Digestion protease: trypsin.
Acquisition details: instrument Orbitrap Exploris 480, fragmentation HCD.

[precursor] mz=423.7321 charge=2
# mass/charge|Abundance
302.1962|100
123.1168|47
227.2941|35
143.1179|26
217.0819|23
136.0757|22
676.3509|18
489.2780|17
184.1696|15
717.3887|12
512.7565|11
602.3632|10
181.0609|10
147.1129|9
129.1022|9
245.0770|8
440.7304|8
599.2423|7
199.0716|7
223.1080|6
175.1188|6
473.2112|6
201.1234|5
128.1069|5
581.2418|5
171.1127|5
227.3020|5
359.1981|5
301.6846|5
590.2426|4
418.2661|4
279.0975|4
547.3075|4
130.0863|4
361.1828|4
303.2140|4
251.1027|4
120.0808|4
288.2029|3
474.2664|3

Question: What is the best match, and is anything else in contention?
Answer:
  GLEETVAK [98%]

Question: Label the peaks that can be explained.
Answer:
143.1179,a2
676.3509,y6
147.1129,y1
129.1022,y1-18
201.1234,y2-17
171.1127,b2
418.2661,y4
547.3075,y5
130.0863,y1-17